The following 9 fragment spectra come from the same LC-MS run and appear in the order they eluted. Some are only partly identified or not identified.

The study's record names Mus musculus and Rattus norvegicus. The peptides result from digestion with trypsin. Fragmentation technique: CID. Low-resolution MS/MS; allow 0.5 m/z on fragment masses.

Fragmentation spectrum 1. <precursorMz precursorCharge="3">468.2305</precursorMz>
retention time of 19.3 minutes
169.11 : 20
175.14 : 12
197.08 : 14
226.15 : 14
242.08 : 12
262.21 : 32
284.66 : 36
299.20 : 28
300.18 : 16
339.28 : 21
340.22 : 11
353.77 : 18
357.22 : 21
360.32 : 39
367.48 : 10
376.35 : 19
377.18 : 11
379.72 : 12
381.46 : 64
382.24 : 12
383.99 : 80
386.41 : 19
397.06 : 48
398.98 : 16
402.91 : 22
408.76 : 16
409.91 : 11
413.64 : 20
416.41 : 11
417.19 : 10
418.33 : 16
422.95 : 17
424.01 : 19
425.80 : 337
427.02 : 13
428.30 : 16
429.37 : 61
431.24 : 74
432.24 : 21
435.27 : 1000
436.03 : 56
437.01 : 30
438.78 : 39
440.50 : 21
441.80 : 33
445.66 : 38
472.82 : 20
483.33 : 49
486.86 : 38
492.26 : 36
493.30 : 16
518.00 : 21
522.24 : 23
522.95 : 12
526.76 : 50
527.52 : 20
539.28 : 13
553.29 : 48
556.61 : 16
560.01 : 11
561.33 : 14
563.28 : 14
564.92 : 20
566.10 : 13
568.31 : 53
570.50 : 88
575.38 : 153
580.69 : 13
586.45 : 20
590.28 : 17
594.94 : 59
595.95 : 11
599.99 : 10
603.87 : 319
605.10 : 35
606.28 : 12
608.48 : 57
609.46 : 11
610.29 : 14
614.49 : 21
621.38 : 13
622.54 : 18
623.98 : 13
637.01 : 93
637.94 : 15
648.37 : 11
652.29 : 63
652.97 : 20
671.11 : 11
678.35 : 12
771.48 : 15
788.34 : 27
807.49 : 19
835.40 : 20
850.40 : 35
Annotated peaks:
360.32  y3
431.24  y4
568.31  y5
850.40  y8
425.80  y8++
483.33  y9++
526.76  y10++
575.38  y11++
383.99  y11+++
603.87  y12++
652.29  y13++
435.27  y13+++
553.29  b6
486.86  b10++
522.24  b11++
169.11  a2
432.24  y4 13C
Hits:
  VPGPSN[+0.9840]GPQHAQGR [99%]
PTMs: deamidation on N6 | Precursor neutral mass: 1401.670 Da | Order not fixed by the main ion series: G7-Q9, Q12-R14

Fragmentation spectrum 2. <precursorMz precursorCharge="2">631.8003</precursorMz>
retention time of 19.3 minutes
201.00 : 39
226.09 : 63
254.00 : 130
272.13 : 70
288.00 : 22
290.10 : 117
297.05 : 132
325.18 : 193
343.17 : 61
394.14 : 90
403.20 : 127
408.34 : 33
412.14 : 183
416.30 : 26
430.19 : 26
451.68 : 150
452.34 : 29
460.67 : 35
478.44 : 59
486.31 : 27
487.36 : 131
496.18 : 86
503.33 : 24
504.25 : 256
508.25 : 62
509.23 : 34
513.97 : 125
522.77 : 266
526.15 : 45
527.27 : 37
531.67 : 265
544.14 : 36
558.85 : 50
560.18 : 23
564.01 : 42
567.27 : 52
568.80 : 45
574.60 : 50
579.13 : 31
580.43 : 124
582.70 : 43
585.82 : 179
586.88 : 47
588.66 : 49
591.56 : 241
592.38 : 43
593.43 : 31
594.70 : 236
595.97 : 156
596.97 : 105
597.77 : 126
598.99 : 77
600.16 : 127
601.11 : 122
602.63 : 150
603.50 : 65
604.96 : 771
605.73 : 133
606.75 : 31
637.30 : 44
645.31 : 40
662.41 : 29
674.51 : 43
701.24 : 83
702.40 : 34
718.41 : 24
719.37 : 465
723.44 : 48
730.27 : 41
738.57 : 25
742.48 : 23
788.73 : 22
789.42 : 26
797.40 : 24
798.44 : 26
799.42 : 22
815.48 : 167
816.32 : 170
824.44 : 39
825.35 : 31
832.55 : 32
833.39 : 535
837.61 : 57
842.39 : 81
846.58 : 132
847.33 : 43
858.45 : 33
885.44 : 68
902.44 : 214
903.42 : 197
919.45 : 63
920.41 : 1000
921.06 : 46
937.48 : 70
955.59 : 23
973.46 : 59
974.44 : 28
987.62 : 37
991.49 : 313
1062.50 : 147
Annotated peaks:
290.10  y2
403.20  y3
504.25  y4
719.37  y6
833.39  y7
920.41  y8
991.49  y9
496.18  y9++
1062.50  y10
531.67  y10++
201.00  b2
343.17  b4
430.19  b5
544.14  b6
645.31  b7
486.31  y4-H2O
816.32  y7-NH3
902.44  y8-H2O
254.00  b3-H2O
325.18  b4-H2O
412.14  b5-H2O
526.15  b6-H2O
842.39  b9-H2O
Hits:
  EAAASNTNTLN[+0.9840]R [99%]
PTMs: deamidation on N11 | Precursor neutral mass: 1261.586 Da | Order not fixed by the main ion series: E1-A2, N11-R12

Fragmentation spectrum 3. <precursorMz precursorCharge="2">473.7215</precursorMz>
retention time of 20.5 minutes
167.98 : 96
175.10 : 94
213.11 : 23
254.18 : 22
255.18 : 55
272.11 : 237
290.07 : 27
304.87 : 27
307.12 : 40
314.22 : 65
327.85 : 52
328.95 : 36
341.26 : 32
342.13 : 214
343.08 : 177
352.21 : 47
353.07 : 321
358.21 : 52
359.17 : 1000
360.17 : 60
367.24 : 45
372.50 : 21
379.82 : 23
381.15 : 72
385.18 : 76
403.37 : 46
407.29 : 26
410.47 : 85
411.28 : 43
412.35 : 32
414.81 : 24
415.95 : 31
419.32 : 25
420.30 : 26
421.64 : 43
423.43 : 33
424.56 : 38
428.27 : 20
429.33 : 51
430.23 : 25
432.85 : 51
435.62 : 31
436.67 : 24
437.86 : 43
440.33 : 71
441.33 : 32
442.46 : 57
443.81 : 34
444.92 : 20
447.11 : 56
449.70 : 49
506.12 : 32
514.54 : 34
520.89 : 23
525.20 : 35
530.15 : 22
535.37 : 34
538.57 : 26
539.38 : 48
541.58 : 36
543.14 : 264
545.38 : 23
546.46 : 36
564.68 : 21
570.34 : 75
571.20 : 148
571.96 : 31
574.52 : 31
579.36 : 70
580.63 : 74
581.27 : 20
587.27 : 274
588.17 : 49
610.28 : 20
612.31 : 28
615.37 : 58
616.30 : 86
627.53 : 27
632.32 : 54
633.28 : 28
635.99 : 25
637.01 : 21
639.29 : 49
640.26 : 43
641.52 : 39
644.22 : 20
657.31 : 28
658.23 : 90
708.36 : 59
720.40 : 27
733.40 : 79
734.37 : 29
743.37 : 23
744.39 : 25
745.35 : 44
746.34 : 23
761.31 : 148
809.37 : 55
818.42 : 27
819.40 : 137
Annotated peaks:
175.10  y1
272.11  y2
359.17  y3
587.27  y5
761.31  y6
818.42  y7
167.98  b2-H2O
571.20  b5-NH3
658.23  b6-NH3
342.13  b3-H2O or y3-NH3
Hits:
  QGC[+71.0371]DISPR [75%]
Precursor neutral mass: 945.428 Da

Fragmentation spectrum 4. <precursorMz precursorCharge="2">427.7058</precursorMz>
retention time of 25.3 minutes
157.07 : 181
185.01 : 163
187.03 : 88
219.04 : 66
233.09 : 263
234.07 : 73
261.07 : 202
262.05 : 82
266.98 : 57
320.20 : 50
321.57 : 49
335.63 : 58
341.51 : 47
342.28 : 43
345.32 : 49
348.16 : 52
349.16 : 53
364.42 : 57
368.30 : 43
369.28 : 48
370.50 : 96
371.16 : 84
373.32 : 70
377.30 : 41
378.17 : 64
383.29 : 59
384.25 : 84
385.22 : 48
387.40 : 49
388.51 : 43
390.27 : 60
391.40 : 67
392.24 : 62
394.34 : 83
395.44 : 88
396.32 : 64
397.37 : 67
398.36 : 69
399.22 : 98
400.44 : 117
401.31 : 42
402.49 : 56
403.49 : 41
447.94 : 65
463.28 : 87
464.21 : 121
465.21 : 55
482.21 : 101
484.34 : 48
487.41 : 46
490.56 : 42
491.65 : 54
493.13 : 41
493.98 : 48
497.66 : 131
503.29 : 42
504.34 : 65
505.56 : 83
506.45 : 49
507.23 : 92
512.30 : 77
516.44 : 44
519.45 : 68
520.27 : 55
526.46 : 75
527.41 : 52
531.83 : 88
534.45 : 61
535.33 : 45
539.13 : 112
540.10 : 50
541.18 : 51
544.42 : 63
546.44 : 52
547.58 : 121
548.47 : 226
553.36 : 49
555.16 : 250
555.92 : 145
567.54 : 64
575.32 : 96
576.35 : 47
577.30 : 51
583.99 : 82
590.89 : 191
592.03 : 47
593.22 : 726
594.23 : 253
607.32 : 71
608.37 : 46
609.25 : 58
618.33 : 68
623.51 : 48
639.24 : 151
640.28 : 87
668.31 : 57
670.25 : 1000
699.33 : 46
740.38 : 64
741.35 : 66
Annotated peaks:
261.07  y2
555.16  y4
670.25  y5
741.35  y6
371.16  y6++
185.01  b2
463.28  b4
157.07  a2
Hits:
  LAS[+27.9949]YMNK [90%]
PTMs: formylation on S3 | From protein: Keratin, type I cytoskeletal 10 (Krt10, Q6IFW6) | Species: Rattus norvegicus | Precursor neutral mass: 853.397 Da | Order not fixed by the main ion series: N6-K7

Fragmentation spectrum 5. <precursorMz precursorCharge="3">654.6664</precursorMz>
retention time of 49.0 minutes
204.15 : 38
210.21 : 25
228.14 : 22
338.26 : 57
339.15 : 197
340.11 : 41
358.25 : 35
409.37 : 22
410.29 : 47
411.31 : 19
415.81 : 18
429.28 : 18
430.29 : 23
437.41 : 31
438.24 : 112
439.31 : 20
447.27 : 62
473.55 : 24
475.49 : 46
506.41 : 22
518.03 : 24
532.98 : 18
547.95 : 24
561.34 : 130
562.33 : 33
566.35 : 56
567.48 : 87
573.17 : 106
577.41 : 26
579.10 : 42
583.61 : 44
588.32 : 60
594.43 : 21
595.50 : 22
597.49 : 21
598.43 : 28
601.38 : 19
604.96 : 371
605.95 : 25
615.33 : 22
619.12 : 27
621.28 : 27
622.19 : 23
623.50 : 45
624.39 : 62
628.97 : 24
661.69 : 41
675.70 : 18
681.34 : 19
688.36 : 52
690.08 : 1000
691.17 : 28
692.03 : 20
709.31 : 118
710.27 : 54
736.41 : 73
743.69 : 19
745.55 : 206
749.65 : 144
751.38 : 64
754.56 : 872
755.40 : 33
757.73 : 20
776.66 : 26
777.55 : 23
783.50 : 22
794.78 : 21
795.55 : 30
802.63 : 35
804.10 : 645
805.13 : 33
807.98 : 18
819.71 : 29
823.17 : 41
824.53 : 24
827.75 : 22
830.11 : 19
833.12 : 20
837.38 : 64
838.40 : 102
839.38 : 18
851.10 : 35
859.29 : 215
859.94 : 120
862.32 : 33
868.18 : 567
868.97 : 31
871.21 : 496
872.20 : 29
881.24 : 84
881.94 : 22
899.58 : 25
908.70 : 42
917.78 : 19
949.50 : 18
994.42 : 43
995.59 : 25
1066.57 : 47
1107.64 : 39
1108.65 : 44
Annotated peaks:
204.15  y2
447.27  y4
709.31  y6
837.38  y7
561.34  y10++
604.96  y11++
690.08  y13++
804.10  y15++
868.18  y16++
228.14  b2
745.55  y14-H2O++
573.17  y16-H2O+++
339.15  b3-NH3
438.24  b4-NH3
566.35  b5-H2O
567.48  b5-NH3
749.65  b14-H2O++
871.21  b16-H2O++
754.56  y14++ or b7
859.29  y16-H2O++ or y16-NH3++
439.31  b4-NH3 13C
710.27  y6 13C
Hits:
  QVQVEGLSGNIKFDQN[+0.9840]GK [85%]
  QVQVEGLSGNIKFDQ[+0.9840]NGK [10%]
PTMs: deamidation on N16 | Precursor neutral mass: 1960.977 Da | Order not fixed by the main ion series: Q1-V2, V4-E5, G6-L7, G9-I11, F13-D14, Q15-N16, G17-K18

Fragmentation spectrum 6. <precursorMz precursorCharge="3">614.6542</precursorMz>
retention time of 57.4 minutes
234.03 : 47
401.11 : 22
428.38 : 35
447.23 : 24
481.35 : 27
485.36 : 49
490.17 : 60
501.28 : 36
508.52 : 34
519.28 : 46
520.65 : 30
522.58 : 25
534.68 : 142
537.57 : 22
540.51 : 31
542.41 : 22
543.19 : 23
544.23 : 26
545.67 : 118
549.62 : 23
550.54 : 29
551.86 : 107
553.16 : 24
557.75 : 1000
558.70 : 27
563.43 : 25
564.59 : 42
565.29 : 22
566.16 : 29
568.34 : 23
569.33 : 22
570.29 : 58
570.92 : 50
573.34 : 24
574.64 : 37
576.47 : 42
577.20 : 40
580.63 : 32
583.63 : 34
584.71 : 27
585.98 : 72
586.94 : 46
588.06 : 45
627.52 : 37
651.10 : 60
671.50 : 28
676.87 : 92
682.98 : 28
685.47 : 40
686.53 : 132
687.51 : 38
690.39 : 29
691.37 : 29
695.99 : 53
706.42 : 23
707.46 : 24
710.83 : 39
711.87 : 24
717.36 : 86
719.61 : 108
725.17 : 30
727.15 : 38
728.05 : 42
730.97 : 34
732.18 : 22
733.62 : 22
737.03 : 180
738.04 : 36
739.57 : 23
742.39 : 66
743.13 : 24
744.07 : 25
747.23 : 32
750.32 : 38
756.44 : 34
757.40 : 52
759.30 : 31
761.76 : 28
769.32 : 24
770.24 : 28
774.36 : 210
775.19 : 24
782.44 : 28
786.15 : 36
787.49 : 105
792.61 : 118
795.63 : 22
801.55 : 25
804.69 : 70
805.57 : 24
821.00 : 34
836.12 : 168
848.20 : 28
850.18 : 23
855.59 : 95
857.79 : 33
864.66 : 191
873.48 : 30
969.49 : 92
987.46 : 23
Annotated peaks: none made
Hits: none found
Precursor neutral mass: 1840.941 Da

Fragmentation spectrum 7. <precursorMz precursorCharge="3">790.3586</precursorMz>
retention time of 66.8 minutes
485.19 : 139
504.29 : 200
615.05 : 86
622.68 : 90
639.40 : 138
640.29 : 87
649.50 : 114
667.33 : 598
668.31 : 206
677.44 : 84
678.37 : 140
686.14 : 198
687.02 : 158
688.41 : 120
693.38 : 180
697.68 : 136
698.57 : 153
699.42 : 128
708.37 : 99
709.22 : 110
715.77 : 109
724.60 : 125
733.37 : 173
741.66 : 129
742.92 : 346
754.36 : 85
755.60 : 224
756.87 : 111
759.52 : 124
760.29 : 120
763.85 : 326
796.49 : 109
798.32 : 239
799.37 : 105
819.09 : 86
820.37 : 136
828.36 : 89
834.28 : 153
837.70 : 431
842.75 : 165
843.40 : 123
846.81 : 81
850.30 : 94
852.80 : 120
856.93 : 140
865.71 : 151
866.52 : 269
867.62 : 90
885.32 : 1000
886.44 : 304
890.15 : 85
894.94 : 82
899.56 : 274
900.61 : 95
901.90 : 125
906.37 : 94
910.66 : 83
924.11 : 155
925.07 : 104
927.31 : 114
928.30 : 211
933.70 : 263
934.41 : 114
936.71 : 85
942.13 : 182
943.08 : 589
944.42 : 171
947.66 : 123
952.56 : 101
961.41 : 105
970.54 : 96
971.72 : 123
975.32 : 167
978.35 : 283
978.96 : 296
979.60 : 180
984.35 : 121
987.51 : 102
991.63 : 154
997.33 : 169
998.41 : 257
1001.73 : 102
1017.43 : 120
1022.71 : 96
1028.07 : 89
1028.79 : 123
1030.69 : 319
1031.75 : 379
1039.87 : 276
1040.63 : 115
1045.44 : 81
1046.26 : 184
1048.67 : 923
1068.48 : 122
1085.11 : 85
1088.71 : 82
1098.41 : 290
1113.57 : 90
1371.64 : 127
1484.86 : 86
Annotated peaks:
504.29  y4
667.33  y5
798.32  y6
885.32  y7
998.41  y8
1113.57  y9
837.70  y15++
943.08  y18++
1048.67  y21++
485.19  b6
850.30  b11
997.33  b12
1068.48  b13
742.92  b17++
1031.75  b22-H2O++
668.31  y5 13C
799.37  y6 13C
886.44  y7 13C
Hits:
  DASPGGPGGPGFASTDISMYTLS[+27.9949]R [75%]
  DASPGGPGGPGFASTDISMYT[+27.9949]LSR [10%]
Precursor neutral mass: 2368.054 Da

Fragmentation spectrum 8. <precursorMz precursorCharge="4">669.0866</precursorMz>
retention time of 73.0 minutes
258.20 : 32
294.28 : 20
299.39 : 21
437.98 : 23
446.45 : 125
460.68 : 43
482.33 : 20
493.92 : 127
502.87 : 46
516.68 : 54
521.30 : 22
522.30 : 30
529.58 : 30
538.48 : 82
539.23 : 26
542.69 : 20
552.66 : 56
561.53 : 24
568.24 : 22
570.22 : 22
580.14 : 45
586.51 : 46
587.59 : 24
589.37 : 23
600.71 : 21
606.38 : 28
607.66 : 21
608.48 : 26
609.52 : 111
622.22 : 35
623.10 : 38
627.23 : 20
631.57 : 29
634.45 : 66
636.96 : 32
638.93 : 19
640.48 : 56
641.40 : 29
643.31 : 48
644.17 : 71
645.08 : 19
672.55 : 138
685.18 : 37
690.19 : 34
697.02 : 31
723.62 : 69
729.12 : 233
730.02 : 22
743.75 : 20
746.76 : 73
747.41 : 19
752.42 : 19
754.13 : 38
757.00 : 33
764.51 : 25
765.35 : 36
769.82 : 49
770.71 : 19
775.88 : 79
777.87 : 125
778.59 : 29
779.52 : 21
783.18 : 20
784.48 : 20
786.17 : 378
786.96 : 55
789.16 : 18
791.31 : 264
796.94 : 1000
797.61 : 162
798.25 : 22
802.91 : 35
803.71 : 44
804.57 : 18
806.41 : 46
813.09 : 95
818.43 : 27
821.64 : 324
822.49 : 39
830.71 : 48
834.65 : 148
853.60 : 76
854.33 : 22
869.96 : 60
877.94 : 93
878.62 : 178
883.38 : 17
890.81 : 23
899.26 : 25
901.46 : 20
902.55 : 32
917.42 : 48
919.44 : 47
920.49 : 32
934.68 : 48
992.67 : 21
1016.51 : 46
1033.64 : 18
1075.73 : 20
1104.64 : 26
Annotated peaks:
294.28  y2
764.51  y6
992.67  y8
672.55  y11++
729.12  y12++
786.17  y13++
821.64  y14++
877.94  y15++
777.87  y19+++
796.94  y20+++
834.65  y21+++
643.31  b6
806.41  b7
919.44  b8
609.52  b11++
920.49  b8 13C
Hits:
  N[+0.9840]GIGYHYILANLGFM[+15.9949]DIDLNKFK [90%]
PTMs: deamidation on N1 and oxidation on M15 | Precursor neutral mass: 2672.317 Da | Order not fixed by the main ion series: N1-G2, Y5-H6, G13-M15, D16-I17, D18-K21, F22-K23

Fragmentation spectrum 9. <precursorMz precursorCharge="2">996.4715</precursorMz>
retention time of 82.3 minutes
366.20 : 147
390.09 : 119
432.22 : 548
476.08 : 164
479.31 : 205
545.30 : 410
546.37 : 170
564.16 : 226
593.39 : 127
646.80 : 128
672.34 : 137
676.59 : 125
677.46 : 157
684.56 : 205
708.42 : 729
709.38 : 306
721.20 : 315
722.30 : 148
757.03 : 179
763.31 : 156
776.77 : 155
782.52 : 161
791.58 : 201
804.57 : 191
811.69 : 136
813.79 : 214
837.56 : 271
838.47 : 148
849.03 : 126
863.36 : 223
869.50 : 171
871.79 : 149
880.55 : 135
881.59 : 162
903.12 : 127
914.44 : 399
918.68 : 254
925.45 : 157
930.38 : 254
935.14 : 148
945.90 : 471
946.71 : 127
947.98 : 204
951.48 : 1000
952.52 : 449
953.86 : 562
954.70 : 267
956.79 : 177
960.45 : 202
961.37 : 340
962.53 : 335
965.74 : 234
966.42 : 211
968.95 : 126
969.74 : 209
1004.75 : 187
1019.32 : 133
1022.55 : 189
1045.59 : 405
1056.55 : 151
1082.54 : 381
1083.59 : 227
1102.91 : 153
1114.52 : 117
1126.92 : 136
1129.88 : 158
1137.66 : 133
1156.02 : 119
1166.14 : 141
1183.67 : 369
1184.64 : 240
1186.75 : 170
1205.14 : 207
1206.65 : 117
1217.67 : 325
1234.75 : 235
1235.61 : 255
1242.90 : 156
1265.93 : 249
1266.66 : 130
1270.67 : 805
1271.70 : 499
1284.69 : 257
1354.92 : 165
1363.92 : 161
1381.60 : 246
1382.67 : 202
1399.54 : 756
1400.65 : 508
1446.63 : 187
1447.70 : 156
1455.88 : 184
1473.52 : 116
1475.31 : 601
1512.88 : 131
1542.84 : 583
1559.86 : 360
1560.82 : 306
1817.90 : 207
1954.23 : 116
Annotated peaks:
432.22  y3
545.30  y4
708.42  y5
837.56  y6
952.52  y7
1400.65  y11
366.20  b3
479.31  b4
1284.69  b11
1817.90  b15
1022.55  b9-H2O
1137.66  b10-H2O
1266.66  b11-H2O
1542.84  b13-H2O
546.37  y4 13C
709.38  y5 13C
838.47  y6 13C
Hits:
  FAFLLESTMN[+0.9840]EYIEQR [30%]
Precursor neutral mass: 1990.928 Da